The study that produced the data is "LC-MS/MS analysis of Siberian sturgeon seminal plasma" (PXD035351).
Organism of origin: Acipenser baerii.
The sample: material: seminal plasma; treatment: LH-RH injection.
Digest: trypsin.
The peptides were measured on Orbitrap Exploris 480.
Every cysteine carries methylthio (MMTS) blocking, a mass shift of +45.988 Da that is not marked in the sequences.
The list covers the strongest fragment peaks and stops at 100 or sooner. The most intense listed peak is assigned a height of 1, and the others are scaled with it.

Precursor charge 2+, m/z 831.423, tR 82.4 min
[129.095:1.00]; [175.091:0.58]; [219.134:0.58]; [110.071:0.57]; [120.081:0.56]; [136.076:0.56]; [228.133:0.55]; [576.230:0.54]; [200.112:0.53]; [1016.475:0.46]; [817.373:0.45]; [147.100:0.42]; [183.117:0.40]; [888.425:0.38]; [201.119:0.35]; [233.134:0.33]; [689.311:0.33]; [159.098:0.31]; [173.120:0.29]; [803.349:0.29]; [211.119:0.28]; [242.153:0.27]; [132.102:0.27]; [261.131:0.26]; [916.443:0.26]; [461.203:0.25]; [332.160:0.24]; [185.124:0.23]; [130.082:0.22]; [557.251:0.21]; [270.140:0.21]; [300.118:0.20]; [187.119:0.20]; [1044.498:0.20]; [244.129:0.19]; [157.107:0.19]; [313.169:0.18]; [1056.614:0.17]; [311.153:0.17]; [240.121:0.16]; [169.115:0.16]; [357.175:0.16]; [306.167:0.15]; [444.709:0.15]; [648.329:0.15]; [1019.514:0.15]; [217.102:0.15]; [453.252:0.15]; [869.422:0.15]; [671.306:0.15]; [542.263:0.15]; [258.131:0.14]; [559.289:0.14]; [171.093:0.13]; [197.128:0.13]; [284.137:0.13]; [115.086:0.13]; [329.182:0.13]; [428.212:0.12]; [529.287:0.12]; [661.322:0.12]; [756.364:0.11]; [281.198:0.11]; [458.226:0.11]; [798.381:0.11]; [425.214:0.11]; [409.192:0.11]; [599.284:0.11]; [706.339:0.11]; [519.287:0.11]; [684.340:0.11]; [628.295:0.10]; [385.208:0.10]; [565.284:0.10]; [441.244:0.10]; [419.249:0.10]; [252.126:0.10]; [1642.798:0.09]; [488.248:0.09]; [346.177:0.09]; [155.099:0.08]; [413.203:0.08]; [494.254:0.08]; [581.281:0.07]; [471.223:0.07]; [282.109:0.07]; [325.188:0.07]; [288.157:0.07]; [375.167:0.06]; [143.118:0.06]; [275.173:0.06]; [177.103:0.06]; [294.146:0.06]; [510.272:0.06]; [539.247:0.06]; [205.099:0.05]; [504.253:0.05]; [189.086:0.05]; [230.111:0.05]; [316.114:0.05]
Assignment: LNPYAEDLQAQLSSL, very strong
Elemental formula: C73H116N18O26 | Cleavages seen: 11 of 14 | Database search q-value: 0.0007 | Peptide ends: one end was not made by the enzyme
Peak labels:
mz,ion
132.10,y1
219.13,y2
306.17,y3
419.25,y4
228.13,b2
325.19,b3
488.25,b4
559.29,b5
803.35,b7
916.44,b8
1044.50,b9
288.16,y3-H2O
529.29,y5-H2O
471.22,b4-NH3
542.26,b5-NH3
671.31,b6-NH3
136.08,immonium Y